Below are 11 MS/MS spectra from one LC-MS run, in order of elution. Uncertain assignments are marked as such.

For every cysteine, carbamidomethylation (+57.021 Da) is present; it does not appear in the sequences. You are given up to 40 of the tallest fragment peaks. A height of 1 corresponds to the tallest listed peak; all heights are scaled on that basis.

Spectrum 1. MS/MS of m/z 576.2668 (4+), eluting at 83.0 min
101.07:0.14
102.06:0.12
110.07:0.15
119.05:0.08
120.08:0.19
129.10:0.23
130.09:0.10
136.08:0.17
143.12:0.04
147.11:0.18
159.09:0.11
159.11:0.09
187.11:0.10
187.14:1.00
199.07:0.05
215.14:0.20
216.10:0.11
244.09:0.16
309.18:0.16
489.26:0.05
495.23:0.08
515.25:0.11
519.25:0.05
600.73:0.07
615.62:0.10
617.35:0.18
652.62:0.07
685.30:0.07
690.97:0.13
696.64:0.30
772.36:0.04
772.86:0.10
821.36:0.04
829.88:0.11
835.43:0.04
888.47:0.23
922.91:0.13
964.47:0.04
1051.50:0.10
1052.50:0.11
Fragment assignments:
immonium Q: 101.07
immonium E: 102.06
immonium H: 110.07
y1-H2O: 129.10
y1-NH3: 130.09
y1: 147.11
immonium W: 159.09
a2: 187.14
b2: 215.14
NE-CO internal: 216.10
NE internal: 244.09
y4(2+): 309.18
y12(3+): 515.25
y14(3+): 615.62
y4: 617.35
y16(3+): 696.64
y12(2+): 772.36
y13-NH3(2+): 821.36
y13(2+): 829.88
y7: 888.47
y14(2+): 922.91
Plausible peptides:
1. TLNEWDSRHCN(deam)GVDWRQK, 0.90
Intensity explained: 71%
Residues whose order the peaks leave open: T1-L2, N3-E4, S7-N11, G12-D14, W15-Q17

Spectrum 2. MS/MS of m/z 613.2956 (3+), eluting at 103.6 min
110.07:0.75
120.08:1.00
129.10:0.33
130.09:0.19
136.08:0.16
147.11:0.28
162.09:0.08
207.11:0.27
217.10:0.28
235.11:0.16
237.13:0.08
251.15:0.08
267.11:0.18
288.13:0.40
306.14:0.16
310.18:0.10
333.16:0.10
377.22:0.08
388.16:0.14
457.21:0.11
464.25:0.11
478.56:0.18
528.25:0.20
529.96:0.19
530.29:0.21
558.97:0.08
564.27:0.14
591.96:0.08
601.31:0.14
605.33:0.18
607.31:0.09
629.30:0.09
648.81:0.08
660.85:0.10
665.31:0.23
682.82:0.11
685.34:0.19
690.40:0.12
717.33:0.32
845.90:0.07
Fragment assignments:
immonium H: 110.07
immonium F: 120.08
y1-H2O: 129.10
y1-NH3: 130.09
immonium Y: 136.08
y1: 147.11
a2: 207.11
b2-H2O: 217.10
b2: 235.11
VH internal: 237.13
LH internal: 251.15
HE internal: 267.11
b3-H2O: 288.13
b3: 306.14
y2: 310.18
y5(2+): 333.16
y3: 457.21
y4-CH4SO: 464.25
y4: 528.25
y14(3+): 564.27
p-CH4SO(3+): 591.96
y5-CH4SO: 601.31
y10(2+): 648.81
y5: 665.31
b12-NH3(2+): 682.82
y11-CH4SO(2+): 685.34
y11(2+): 717.33
y14(2+): 845.90
Plausible peptides:
1. FSAVHEFQNLHAM(ox)YK, 0.99
Intensity explained: 80%
Residues whose order the peaks leave open: E6-L10

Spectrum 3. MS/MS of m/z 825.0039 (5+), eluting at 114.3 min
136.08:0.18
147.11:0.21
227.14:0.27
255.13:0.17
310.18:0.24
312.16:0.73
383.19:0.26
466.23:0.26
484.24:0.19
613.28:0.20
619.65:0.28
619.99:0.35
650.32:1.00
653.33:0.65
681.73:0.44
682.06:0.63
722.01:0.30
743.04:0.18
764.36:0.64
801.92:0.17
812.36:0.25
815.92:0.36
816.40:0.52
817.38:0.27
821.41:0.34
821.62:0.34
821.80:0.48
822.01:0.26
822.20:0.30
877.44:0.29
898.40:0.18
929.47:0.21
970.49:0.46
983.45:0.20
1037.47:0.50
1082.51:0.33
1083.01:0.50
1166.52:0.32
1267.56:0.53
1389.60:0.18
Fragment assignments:
immonium Y: 136.08
b16(3+): 619.65
b16(3+) isotope: 619.99
b17(3+): 653.33
y19(3+): 722.01
b20(3+): 743.04
y13(2+): 812.36
b14(2+): 815.92
b6-NH3: 816.40
p-H2O(5+): 821.41
y15(2+): 898.40
b17-H2O(2+): 970.49
y17(2+): 983.45
y19(2+): 1082.51
y19(2+) isotope: 1083.01
y11: 1389.60
Plausible peptides:
1. IYRERDSERAPASVPETPTAVTAPHSSSWDTYYQPR, 0.60
2. something unlisted, 0.40

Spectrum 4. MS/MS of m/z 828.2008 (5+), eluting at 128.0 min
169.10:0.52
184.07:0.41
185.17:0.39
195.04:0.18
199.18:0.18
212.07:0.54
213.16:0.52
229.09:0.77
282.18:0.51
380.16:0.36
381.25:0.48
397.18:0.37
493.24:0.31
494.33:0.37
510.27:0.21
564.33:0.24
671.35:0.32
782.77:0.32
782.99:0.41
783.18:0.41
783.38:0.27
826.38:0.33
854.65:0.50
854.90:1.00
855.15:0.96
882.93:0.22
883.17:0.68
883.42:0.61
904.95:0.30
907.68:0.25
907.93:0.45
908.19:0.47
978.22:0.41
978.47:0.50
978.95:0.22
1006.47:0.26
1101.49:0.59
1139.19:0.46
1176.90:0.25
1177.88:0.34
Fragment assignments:
b2-NH3: 212.07
b2: 229.09
PAI internal: 282.18
b4-NH3: 380.16
PAIV internal: 381.25
b4: 397.18
b5-NH3: 493.24
PAIVI internal: 494.33
b5: 510.27
y4: 564.33
y16(2+): 904.95
y29(3+): 1101.49
y30(3+): 1139.19
Plausible peptides:
1. NNPAIVIIGNN(deam)GQIHYDHQNDGASQALASCQRDFRNK, 0.40
2. NNPAIVIIGN(deam)NGQIHYDHQNDGASQALASCQRDFRNK, 0.05
3. NNPAIVIIGNNGQIHYDHQN(deam)DGASQALASCQRDFRNK, 0.05
4. something unlisted, 0.50
The peaks do not settle the modification site.

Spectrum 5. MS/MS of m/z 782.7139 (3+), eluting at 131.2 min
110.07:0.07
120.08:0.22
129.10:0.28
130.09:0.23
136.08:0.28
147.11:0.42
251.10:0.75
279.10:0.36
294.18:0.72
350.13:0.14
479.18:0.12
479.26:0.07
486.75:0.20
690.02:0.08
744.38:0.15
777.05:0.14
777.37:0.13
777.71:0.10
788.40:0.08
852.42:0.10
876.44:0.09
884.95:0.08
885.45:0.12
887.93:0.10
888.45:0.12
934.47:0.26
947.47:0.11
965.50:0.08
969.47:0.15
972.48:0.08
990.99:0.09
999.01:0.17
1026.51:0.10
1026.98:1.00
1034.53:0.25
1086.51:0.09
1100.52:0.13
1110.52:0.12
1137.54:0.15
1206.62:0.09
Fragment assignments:
immonium F: 120.08
y1-H2O: 129.10
y1-NH3: 130.09
immonium Y: 136.08
y1: 147.11
a2: 251.10
b2: 279.10
y2: 294.18
b3: 350.13
b4: 479.18
y19(3+): 690.02
y20(3+): 744.38
y16-NH3(2+): 876.44
y16(2+): 884.95
y16(2+) isotope: 885.45
y17(2+): 934.47
b9: 947.47
b18(2+): 969.47
y18(2+): 999.01
b19(2+): 1026.98
y19(2+): 1034.53
b20(2+): 1100.52
b10: 1110.52
y10: 1137.54
Plausible peptides:
1. DYAEVGRVGYVSGWGRNAN(deam)FK, 0.90
2. DYAEVGRVGYVSGWGRN(deam)ANFK, 0.05
The peaks do not settle the modification site.
Intensity explained: 80%
Residues whose order the peaks leave open: G6-G9, S12-A18

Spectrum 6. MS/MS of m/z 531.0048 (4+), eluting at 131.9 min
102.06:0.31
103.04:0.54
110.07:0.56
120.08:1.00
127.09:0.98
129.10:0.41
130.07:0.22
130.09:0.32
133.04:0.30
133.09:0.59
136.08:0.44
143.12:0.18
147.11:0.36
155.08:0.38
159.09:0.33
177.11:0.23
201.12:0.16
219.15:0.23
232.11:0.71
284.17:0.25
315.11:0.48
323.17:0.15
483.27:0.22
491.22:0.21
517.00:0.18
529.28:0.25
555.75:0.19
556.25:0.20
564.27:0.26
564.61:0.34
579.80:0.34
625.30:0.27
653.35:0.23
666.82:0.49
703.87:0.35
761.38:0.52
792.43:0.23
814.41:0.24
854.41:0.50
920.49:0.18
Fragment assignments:
immonium E: 102.06
immonium H: 110.07
immonium F: 120.08
a2: 127.09
y1-H2O: 129.10
y1-NH3: 130.09
immonium C(cam): 133.04
y1: 147.11
b2: 155.08
immonium W: 159.09
b3: 315.11
y9(2+): 529.28
y10(2+): 579.80
y12(2+): 703.87
y13(2+): 761.38
y7: 792.43
y14(2+): 854.41
y8: 920.49
Plausible peptides:
1. GPCVWDTFTHQGGERVFK, 0.99
Intensity explained: 54%
Residues whose order the peaks leave open: G1-P2, T7-F8, G12-F17

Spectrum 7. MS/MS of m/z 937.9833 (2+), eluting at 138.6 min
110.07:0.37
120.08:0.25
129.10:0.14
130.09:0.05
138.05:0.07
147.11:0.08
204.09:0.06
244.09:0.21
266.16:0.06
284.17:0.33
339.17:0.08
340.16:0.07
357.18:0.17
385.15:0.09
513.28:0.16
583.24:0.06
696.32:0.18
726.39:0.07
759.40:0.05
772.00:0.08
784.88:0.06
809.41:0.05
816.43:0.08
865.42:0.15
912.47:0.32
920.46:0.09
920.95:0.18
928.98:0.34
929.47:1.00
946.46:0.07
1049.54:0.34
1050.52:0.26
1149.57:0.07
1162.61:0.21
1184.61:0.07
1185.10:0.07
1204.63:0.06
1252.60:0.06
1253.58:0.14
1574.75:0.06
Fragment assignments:
immonium H: 110.07
y1-H2O: 129.10
y1-NH3: 130.09
y1: 147.11
b2: 244.09
y2-H2O: 266.16
y2: 284.17
b3-H2O: 339.17
b3-NH3: 340.16
b3: 357.18
y4: 513.28
b5-NH3: 583.24
b6-NH3: 696.32
y6: 726.39
b7-NH3: 809.41
y13(2+): 816.43
y14-NH3(2+): 865.42
y7: 912.47
p-H2O(2+): 928.98
p-NH3(2+): 929.47
b8-NH3: 946.46
y8: 1049.54
b9: 1149.57
y9: 1162.61
b13-NH3: 1574.75
Plausible peptides:
1. QDIENILHWNVTQHK, 0.99
Intensity explained: 75%
Residues whose order the peaks leave open: Q1-D2, E4-I6, N10-V11, T12-Q13

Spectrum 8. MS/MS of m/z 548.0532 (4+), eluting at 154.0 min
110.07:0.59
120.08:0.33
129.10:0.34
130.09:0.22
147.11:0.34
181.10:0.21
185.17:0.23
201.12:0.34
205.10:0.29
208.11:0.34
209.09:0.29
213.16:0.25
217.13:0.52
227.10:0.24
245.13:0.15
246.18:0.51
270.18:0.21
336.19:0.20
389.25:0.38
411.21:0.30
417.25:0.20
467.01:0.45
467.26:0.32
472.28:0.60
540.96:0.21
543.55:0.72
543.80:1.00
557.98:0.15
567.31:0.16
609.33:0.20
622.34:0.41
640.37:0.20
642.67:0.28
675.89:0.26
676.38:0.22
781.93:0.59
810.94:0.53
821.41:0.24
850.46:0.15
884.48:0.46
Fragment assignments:
immonium H: 110.07
immonium F: 120.08
y1-H2O: 129.10
y1-NH3: 130.09
y1: 147.11
LV-CO internal: 185.17
FG internal: 205.10
b2-H2O: 208.11
b2-NH3: 209.09
LV internal: 213.16
PF-CO internal: 217.13
PE internal: 227.10
PF internal: 245.13
y2: 246.18
GLV internal: 270.18
y7(2+): 411.21
FGLV internal: 417.25
y17(4+): 467.01
y17(4+) isotope: 467.26
y4: 472.28
y15(3+): 540.96
p-H2O(4+): 543.55
p-NH3(4+): 543.80
y5: 609.33
y17(3+): 622.34
b12-H2O(2+): 640.37
b13-H2O(2+): 675.89
b13-NH3(2+): 676.38
b15-H2O(2+): 781.93
y15(2+): 810.94
y7: 821.41
b16-H2O(2+): 850.46
y16(2+): 884.48
Plausible peptides:
1. QPVPFGLVRFGVAPDHPEVK, 0.90
Intensity explained: 87%
Residues whose order the peaks leave open: Q1-V3, G6-A13, P14-D15, P17-E18

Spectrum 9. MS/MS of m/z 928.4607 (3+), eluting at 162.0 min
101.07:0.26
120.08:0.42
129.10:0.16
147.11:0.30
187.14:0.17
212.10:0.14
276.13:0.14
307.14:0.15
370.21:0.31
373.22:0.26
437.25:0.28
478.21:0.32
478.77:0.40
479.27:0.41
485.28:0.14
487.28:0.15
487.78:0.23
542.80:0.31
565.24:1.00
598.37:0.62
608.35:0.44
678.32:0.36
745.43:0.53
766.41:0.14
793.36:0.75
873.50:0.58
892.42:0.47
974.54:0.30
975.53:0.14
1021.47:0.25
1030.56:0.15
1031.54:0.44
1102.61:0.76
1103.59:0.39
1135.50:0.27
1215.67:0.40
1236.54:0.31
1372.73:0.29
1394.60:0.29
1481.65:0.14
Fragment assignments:
immonium Q: 101.07
immonium F: 120.08
y1-H2O: 129.10
y1: 147.11
FQ internal: 276.13
y2: 307.14
b7(2+): 373.22
b8(2+): 437.25
y4: 478.21
b9-H2O(2+): 478.77
b9-NH3(2+): 479.27
b5: 485.28
b9(2+): 487.78
b10-H2O(2+): 542.80
y5: 565.24
b6: 598.37
b11(2+): 608.35
y6: 678.32
b7: 745.43
y7: 793.36
b8: 873.50
y8: 892.42
b9: 974.54
y9: 1021.47
b10: 1102.61
y10: 1135.50
b11: 1215.67
y11: 1236.54
b13-NH3: 1372.73
y13: 1394.60
y14: 1481.65
Plausible peptides:
1. RGLASLFQTQLSSGTTNEVDISGNCK, 0.99
Intensity explained: 85%
Residues whose order the peaks leave open: R1-S5, G14-T15, G23-N24

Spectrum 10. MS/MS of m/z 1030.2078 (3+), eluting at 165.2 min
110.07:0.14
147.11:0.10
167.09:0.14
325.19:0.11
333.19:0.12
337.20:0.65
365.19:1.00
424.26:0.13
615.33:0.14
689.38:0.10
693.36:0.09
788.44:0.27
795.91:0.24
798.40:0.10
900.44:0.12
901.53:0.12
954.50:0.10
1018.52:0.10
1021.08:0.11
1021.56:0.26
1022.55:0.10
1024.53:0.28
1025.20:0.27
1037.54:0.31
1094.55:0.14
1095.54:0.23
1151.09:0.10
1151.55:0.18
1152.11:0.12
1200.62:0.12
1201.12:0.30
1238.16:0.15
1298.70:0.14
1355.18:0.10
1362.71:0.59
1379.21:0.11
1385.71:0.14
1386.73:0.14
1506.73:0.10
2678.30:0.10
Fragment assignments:
immonium H: 110.07
y1: 147.11
PNI internal: 325.19
y2: 333.19
a4: 337.20
b4: 365.19
PNIV internal: 424.26
y5: 615.33
b7: 689.38
y12(2+): 693.36
b8: 788.44
b16(2+): 795.91
y7-NH3: 798.40
b9: 901.53
y8-NH3: 954.50
p-NH3(3+): 1024.53
y19(2+): 1037.54
y20(2+): 1094.55
y21(2+): 1151.09
y22(2+): 1200.62
y22(2+) isotope: 1201.12
y11: 1298.70
y25(2+): 1362.71
y12: 1385.71
Plausible peptides:
1. VAGHPNIVINN(deam)AAGNFISPTERLSPNAWK, 0.45
2. VAGHPNIVINNAAGN(deam)FISPTERLSPNAWK, 0.30
3. VAGHPNIVIN(deam)NAAGNFISPTERLSPNAWK, 0.15
The peaks do not settle the modification site.

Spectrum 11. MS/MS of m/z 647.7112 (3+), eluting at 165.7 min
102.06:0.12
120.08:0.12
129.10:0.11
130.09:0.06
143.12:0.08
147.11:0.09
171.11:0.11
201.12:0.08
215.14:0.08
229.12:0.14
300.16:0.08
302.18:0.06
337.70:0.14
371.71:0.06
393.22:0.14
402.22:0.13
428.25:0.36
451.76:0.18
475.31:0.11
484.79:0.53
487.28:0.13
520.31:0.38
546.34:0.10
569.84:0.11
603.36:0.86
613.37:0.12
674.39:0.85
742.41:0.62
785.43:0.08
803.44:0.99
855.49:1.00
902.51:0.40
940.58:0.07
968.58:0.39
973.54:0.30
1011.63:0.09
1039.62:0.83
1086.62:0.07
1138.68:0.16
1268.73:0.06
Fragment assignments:
immonium E: 102.06
y1-H2O: 129.10
y1-NH3: 130.09
AV-CO internal: 143.12
y1: 147.11
AV internal: 171.11
y2-NH3: 201.12
LT internal: 215.14
VE internal: 229.12
AVE internal: 300.16
y6(2+): 302.18
y7(2+): 337.70
b6(2+): 371.71
y8-H2O(2+): 393.22
y8(2+): 402.22
b7(2+): 428.25
y9(2+): 451.76
b8(2+): 484.79
y10(2+): 487.28
b9(2+): 520.31
b10(2+): 569.84
y6: 603.36
b5: 613.37
y7: 674.39
b6: 742.41
y8-H2O: 785.43
y8: 803.44
b7: 855.49
y9: 902.51
a8: 940.58
b8: 968.58
y10: 973.54
a9: 1011.63
b9: 1039.62
y11: 1086.62
b10: 1138.68
Plausible peptides:
1. RLTLEELLAVEAGATRAK, 0.99
Intensity explained: 96%
Residues whose order the peaks leave open: R1-E5, G13-A17

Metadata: Taxon: Homo sapiens. enzyme=trypsin. Tandem mass spectra were obtained by HCD.